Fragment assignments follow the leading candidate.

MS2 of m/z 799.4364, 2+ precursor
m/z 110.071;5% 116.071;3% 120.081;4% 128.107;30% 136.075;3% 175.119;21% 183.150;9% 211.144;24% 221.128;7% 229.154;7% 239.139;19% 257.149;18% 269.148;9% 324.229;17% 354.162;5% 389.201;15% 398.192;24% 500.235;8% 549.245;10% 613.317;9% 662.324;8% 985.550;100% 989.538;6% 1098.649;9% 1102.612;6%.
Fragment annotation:
- 175.119: y1
- 549.245: y4
- 662.324: y5
- 985.550: y8
- 257.149: b2
- 500.235: b4
- 613.317: b5
- 239.139: b2-H2O
- 354.162: b3-H2O
- 128.107: a1
- 229.154: a2
- 183.150: internal LP-CO
- 211.144: internal LP
- 324.229: internal LPL
ID: [Acetyl]-LTDQLPLIIVC[Carbamidomethyl]DR
Confidence in the match: strong
Lower-ranked matches: nothing close
Modified residues: acetylation on the N-terminus and carbamidomethylation on C11; Molecular formula: C70H120N18O22S; Bonds covered: 6 of 12; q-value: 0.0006; Order not fixed by the main ion series: L1-T2, D3-Q4, P6-I8, V10-D12

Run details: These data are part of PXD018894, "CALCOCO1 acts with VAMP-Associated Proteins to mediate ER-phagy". The biological source of the sample is Homo sapiens. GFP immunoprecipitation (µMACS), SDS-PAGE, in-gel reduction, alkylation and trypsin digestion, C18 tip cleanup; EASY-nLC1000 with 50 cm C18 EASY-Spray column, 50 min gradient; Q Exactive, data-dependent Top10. Peptides were generated by digestion with trypsin. Setup: Q Exactive, HCD.